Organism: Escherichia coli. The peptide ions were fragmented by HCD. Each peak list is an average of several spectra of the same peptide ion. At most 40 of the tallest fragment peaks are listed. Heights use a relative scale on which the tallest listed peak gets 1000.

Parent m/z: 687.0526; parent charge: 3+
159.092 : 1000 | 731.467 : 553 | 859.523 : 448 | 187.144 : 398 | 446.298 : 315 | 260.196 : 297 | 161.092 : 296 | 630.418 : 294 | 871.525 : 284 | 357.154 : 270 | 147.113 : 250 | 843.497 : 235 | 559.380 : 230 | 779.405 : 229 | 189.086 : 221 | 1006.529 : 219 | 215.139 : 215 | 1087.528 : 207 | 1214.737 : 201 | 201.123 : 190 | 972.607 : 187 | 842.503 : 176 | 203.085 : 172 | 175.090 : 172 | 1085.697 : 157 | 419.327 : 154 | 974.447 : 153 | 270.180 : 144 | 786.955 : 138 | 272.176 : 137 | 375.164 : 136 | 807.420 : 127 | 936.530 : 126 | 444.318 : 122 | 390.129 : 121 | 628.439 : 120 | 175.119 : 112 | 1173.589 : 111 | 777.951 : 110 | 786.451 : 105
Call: TSWLDNKELLQTAISVLK
Chance of being right: 99%
Mods: none | Molecular formula: C93H155N23O29 | Calculated monoisotopic mass: 2058.1361 Da | Matched intensity: 69% | Cleavages seen: 13 of 17
Ion assignments: 147.113: y1; 260.196: y2; 446.298: y4; 559.380: y5; 630.418: y6; 731.467: y7; 859.523: y8; 972.607: y9; 1085.697: y10; 1214.737: y11; 786.451: y14++; 189.086: b2; 375.164: b3; 974.447: b8; 1087.528: b9; 807.420: b14++; 215.139: y4-NH3++; 842.503: y8-NH3; 777.951: y14-NH3++; 357.154: b3-H2O; 161.092: a2; 201.123: internal IS; 159.092: Imm-W; 786.955: y14++ isotope